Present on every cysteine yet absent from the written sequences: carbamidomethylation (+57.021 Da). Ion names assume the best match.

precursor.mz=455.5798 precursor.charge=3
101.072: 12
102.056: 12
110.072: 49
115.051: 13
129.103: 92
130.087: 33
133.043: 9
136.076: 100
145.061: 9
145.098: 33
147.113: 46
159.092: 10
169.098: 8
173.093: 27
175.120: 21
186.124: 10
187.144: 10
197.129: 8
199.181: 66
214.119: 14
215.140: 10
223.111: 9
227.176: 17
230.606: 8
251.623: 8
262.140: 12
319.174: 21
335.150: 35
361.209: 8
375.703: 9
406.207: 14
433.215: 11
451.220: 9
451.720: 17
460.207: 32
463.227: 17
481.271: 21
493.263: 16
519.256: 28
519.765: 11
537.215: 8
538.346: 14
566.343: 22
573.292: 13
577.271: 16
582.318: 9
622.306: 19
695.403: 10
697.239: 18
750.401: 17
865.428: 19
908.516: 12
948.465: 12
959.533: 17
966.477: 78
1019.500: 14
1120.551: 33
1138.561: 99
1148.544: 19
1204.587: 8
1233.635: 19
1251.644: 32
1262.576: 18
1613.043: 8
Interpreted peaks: 147.113 -> y1 +K; 493.263 -> y5; 622.306 -> y6 +E; 750.401 -> y7 +K; 375.703 -> y7++; 865.428 -> y8 +D; 433.215 -> y8++; 966.477 -> y9 +T; 519.256 -> y10++ +A; 1138.561 -> y11 +T; 1251.644 -> y12 +L; 227.176 -> b2 +LL; 129.103 -> y1-H2O; 130.087 -> y1-NH3; 948.465 -> y9-H2O; 1019.500 -> y10-H2O; 1120.551 -> y11-H2O; 1233.635 -> y12-H2O; 199.181 -> a2; 460.207 -> int(DKES); 102.056 -> E immonium
Proposed sequence: LLTATDKESTGTK 0.99
Calculated mass: 1363.7195 Da
Bond coverage: 9 of 12
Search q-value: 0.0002
Organism: Trypanosoma brucei
Residues the ladder does not order: S9-T12

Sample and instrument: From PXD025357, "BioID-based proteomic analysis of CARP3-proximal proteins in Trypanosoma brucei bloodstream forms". The origin of the sample is Trypanosoma brucei. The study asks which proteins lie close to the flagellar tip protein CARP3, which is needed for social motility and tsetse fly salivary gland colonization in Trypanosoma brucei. Recorded for this sample: material: cells; time: bloodstream form. Digestion: trypsin. The spectra were recorded on Q Exactive. Note that fragments of known charge are reported as if singly charged.